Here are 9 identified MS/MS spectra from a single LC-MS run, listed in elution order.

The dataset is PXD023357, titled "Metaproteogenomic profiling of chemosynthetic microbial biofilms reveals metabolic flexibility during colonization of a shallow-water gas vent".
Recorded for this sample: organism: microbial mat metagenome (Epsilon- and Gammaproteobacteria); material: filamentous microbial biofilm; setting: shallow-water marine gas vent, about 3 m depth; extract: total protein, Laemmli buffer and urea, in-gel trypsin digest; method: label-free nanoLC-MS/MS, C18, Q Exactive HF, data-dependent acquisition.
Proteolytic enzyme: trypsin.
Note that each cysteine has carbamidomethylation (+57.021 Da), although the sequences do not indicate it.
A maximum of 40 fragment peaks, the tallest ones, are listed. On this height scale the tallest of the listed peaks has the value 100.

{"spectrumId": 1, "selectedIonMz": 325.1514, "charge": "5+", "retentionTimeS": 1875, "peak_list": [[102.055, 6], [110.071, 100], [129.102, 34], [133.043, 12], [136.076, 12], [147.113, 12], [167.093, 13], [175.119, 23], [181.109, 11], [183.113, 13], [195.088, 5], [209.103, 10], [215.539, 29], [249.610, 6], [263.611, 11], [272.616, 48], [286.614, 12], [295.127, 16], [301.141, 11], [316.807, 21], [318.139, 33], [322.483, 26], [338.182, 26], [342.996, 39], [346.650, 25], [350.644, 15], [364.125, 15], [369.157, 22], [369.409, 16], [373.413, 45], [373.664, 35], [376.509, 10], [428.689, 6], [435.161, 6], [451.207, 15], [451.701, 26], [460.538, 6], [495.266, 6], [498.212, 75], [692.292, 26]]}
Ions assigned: 175.119 is y1, 338.182 is y2, 498.212 is y3, 249.610 is y3^2, 318.139 is y4^2, 692.292 is y5, 346.650 is y5^2, 376.509 is y9^3, 460.538 is y11^3, 451.701 is y7-17^2, 167.093 is GH-28 internal, 181.109 is HA-28 internal, 195.088 is GH internal, 209.103 is HA internal, 102.055 is immonium E, 110.071 is immonium H, 133.043 is immonium C(cam), 136.076 is immonium Y
Best match: IEDHAHQVGHCYR
Confidence: 0.99
Alternative assignments: none found
Modifications: only the fixed ones | Neutral mass: 1620.721 Da

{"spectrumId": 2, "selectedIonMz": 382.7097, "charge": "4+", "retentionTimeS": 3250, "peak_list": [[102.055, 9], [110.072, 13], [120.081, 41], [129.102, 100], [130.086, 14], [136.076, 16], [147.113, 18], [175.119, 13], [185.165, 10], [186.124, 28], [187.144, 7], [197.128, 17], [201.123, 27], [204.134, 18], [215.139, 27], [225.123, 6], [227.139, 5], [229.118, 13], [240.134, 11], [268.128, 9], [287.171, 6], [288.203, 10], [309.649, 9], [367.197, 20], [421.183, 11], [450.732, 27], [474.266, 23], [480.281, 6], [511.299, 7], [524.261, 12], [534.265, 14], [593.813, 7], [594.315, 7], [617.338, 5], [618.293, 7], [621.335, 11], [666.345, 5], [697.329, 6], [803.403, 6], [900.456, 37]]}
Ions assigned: 147.113 is y1, 204.134 is y2, 367.197 is y3, 480.281 is y4, 617.338 is y5, 803.403 is y7, 900.456 is y8, 450.732 is y8^2, 593.813 is y11^2, 229.118 is b2, 129.102 is y1-18, 130.086 is y1-17, 186.124 is y2-18, 201.123 is a2, 287.171 is TGK internal, 421.183 is PGEH internal, 534.265 is PGEHI internal, 697.329 is PGEHIY internal, 102.055 is immonium E, 110.072 is immonium H, 136.076 is immonium Y, 594.315 is y11^2 isotope
Best match: VELTGKPGEHIYGK
Confidence: 0.99
Alternative assignments: none found
Modifications: none | Neutral mass: 1526.810 Da

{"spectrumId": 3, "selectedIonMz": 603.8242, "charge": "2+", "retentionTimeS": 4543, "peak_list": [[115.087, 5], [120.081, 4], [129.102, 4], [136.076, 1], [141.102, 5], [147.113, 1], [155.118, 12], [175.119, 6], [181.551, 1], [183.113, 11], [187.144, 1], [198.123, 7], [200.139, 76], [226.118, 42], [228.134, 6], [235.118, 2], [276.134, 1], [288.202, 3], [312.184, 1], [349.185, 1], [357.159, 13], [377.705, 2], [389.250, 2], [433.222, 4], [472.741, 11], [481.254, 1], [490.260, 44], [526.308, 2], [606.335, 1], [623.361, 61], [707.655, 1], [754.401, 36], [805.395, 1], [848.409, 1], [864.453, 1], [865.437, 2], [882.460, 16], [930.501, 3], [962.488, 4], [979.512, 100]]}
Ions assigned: 175.119 is y1, 288.202 is y2, 389.250 is y3, 526.308 is y4, 623.361 is y5, 312.184 is y5^2, 754.401 is y6, 377.705 is y6^2, 882.460 is y7, 979.512 is y8, 490.260 is y8^2, 228.134 is b2, 606.335 is y5-17, 864.453 is y7-18, 865.437 is y7-17, 433.222 is y7-17^2, 962.488 is y8-17, 481.254 is y8-18^2, 200.139 is a2, 198.123 is PQ-28 internal, 226.118 is PQ internal, 235.118 is PH internal, 357.159 is PQM internal
Best match: NIPQMPHTLR
Confidence: 0.99
Alternative assignments: none found
Modifications: none | Neutral mass: 1205.634 Da

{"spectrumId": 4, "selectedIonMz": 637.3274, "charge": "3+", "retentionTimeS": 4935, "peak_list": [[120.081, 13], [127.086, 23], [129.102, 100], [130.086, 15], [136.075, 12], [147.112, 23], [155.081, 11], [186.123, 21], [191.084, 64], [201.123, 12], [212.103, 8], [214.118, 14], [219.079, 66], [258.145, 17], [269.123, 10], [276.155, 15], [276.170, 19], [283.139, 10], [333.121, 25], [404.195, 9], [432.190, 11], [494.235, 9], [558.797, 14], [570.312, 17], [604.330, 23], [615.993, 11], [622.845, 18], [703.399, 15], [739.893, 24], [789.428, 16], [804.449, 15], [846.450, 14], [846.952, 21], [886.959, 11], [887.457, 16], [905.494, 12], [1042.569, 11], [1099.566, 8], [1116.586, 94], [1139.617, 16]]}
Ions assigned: 147.112 is y1, 276.155 is y2, 604.330 is y5, 703.399 is y6, 804.449 is y7, 905.494 is y8, 1116.586 is y10, 558.797 is y10^2, 622.845 is y11^2, 739.893 is y13^2, 789.428 is y14^2, 846.450 is y15^2, 219.079 is b2, 333.121 is b3, 432.190 is b4, 129.102 is y1-18, 130.086 is y1-17, 258.145 is y2-18, 1099.566 is y10-17, 155.081 is b2-64, 269.123 is b3-64, 494.235 is b9-18^2, 191.084 is a2, 404.195 is a4, 615.993 is prec-64^3, 186.123 is NV-28 internal, 201.123 is TV internal, 212.103 is PN internal, 214.118 is NV internal, 276.170 is FK internal, 120.081 is immonium F, 846.952 is y15^2 isotope
Best match: M[Oxidation]ANVSFKPNTTVTNIEK
Confidence: 0.99
Alternative assignments: none found
Modifications: oxidation on M1 | Neutral mass: 1908.960 Da

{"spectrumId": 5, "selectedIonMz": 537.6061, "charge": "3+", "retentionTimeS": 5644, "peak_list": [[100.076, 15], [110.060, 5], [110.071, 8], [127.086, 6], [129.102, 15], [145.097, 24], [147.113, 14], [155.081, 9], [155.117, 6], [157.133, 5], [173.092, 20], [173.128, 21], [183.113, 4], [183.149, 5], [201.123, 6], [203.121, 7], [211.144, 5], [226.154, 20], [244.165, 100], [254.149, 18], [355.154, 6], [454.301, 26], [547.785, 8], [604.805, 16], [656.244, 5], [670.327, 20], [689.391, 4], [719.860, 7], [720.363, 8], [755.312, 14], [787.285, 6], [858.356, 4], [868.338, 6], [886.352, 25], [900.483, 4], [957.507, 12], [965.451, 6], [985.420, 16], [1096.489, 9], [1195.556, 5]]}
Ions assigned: 147.113 is y1, 244.165 is y2, 454.301 is y4, 900.483 is y8, 957.507 is y9, 547.785 is y10^2, 604.805 is y12^2, 670.327 is y13^2, 719.860 is y14^2, 173.092 is b2, 129.102 is y1-18, 226.154 is y2-18, 155.081 is b2-18, 254.149 is b3-18, 145.097 is a2, 173.128 is TV-28 internal, 183.113 is TV-18 internal, 183.149 is PL-28 internal, 201.123 is TV internal, 211.144 is PL internal, 110.071 is immonium H, 720.363 is y14^2 isotope
Best match: ATVMGGHGDTMVPLPK
Confidence: 0.99
Alternative assignments: none found
Modifications: none | Neutral mass: 1609.796 Da

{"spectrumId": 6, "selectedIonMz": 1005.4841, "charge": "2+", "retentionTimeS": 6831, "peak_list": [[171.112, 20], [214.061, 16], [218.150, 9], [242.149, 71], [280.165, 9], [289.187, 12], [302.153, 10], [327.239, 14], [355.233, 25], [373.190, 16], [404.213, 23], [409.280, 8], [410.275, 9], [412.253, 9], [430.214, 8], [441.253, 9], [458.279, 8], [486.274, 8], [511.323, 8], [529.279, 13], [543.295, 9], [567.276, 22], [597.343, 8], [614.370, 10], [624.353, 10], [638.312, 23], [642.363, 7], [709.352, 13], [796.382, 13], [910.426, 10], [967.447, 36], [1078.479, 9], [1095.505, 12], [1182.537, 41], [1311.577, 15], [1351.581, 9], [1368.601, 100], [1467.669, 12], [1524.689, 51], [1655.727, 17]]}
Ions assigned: 218.150 is y2, 289.187 is y3, 404.213 is y4, 567.276 is y5, 638.312 is y6, 709.352 is y7, 796.382 is y8, 910.426 is y9, 967.447 is y10, 1095.505 is y11, 1182.537 is y12, 1311.577 is y13, 1368.601 is y14, 1467.669 is y15, 1524.689 is y16, 1655.727 is y17, 171.112 is b2, 242.149 is b3, 355.233 is b4, 486.274 is b5, 543.295 is b6, 642.363 is b7, 1078.479 is y11-17, 1351.581 is y14-17, 624.353 is b7-18, 327.239 is a4, 458.279 is a5, 614.370 is a7, 302.153 is LMG internal, 373.190 is ALMG internal
Best match: GLALMGVGESQGNSAAYDAAK
Confidence: 0.99
Alternative assignments: none found
Modifications: none | Neutral mass: 2008.954 Da

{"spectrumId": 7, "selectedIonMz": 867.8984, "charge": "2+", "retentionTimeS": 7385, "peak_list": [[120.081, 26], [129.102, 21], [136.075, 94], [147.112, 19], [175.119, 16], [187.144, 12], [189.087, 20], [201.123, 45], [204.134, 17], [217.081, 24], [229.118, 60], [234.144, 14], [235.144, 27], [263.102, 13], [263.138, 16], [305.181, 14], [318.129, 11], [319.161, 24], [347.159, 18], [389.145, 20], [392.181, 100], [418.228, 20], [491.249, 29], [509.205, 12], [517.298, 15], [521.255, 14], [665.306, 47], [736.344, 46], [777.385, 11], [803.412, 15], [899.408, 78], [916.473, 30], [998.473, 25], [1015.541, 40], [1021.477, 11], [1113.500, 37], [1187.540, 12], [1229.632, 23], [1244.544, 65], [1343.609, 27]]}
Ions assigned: 147.112 is y1, 234.144 is y2, 305.181 is y3, 521.255 is y5, 665.306 is y7, 736.344 is y8, 899.408 is y9, 998.473 is y10, 1113.500 is y11, 1244.544 is y12, 1343.609 is y13, 229.118 is b2, 392.181 is b3, 491.249 is b4, 129.102 is y1-18, 201.123 is a2, 189.087 is SE-28 internal, 217.081 is SE internal, 235.144 is YV-28 internal, 263.138 is YV internal, 509.205 is YVMD internal, 136.075 is immonium Y
Best match: DIYVMDVYAGSSEASK
Confidence: 0.99
Alternative assignments: none found
Modifications: none | Neutral mass: 1733.782 Da

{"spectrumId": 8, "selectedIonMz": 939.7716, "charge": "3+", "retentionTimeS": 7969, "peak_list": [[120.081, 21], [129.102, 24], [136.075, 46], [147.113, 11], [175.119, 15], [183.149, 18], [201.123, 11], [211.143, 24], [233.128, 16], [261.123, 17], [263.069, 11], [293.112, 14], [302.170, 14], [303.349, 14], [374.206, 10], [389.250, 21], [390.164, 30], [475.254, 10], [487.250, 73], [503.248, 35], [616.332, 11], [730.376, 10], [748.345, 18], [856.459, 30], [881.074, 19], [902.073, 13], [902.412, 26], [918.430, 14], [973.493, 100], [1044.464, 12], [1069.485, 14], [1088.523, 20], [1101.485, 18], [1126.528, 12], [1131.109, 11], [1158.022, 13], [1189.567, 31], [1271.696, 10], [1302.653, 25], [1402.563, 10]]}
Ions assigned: 175.119 is y1, 389.250 is y3, 748.345 is y6, 973.493 is y8, 487.250 is y8^2, 1088.523 is y9, 1189.567 is y10, 1302.653 is y11, 1044.464 is y17^2, 1101.485 is y18^2, 1158.022 is y19^2, 902.073 is y22^3, 211.143 is b2, 374.206 is b3, 503.248 is b4, 616.332 is b5, 730.376 is b6, 1402.563 is b11, 1069.485 is y18-64^2, 183.149 is a2, 475.254 is a4, 918.430 is prec-64^3, 233.128 is PY-28 internal, 261.123 is PY internal, 263.069 is M[Oxidation]D internal, 293.112 is YE internal, 390.164 is PYE internal, 136.075 is immonium Y, 902.412 is y22^3 isotope
Best match: LPYELNCSYM[Oxidation]DILTDPKEDDTLR
Confidence: 0.99
Alternative assignments: none found
Modifications: oxidation on M10 | Neutral mass: 2816.293 Da

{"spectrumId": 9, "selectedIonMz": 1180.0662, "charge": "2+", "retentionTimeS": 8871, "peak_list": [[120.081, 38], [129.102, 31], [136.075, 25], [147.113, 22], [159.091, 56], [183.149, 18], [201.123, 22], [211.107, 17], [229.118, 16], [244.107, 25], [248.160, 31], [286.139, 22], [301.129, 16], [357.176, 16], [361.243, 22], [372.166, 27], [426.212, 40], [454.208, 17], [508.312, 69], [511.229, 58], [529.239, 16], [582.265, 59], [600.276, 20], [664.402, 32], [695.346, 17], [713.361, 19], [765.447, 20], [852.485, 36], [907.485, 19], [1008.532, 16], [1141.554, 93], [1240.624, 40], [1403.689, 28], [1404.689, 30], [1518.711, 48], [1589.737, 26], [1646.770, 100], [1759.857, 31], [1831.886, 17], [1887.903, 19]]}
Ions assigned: 147.113 is y1, 248.160 is y2, 361.243 is y3, 508.312 is y4, 664.402 is y6, 765.447 is y7, 852.485 is y8, 1141.554 is y10, 1240.624 is y11, 1403.689 is y12, 1518.711 is y13, 1589.737 is y14, 1646.770 is y15, 1759.857 is y16, 1887.903 is y18, 229.118 is b2, 286.139 is b3, 529.239 is b5, 600.276 is b6, 713.361 is b7, 129.102 is y1-18, 211.107 is b2-18, 454.208 is b4-18, 511.229 is b5-18, 582.265 is b6-18, 695.346 is b7-18, 201.123 is a2, 244.107 is GW internal, 301.129 is GWG internal, 357.176 is LGAD internal, 372.166 is GWGA internal, 120.081 is immonium F, 136.075 is immonium Y, 159.091 is immonium W, 1404.689 is y12 isotope
Best match: EVGWGALGADYVCESTGVFLTK
Confidence: 0.99
Alternative assignments: none found
Modifications: only the fixed ones | Neutral mass: 2358.118 Da